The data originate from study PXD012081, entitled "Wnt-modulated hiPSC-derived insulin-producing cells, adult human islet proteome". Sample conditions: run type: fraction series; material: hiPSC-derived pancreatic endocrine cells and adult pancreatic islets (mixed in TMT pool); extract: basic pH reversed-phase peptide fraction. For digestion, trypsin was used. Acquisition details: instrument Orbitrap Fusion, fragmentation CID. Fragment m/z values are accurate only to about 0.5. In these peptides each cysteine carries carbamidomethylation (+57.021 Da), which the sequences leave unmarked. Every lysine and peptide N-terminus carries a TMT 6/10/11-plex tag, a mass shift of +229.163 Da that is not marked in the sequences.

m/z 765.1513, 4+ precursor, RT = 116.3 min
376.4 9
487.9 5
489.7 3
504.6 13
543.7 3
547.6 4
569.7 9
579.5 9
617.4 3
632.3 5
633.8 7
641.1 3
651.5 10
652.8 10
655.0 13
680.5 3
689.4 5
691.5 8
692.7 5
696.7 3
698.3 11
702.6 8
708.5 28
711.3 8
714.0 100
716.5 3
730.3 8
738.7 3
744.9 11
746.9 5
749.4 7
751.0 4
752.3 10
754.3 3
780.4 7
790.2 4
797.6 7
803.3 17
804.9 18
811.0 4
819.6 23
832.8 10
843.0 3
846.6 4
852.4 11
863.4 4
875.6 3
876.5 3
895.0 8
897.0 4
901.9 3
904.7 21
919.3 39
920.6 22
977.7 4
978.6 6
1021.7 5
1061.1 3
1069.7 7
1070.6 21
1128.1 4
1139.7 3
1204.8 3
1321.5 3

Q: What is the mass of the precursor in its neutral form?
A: 3056.576 Da = 4 × (m/z − 1.00728).

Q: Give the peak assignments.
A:
y1 376.4
y2 504.6
y5++ 569.7
y3 651.5
b4 691.5
y7++ 698.3
y14+++ 714.0
y15+++ 752.3
y9++ 819.6
b13++ 832.8
b14++ 897.0
y11++ 904.7
b6 919.3
y13++ 1021.7
b16++ 1139.7

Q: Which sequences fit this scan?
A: LTSCIDPSM(+15.99)GLNEEQKEFQK
P(correct): 90%
Other contenders: LTSCIDP(+15.99)SMGLNEEQKEFQK - 5%

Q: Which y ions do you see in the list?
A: y1, y2, y3, y5, y7, y9, y11, y13, y14 and y15.

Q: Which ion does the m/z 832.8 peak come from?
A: The peak at m/z 832.8 belongs to b13++, i.e. the first 13 residues (LTSCIDPSMGLNE), charge 2+.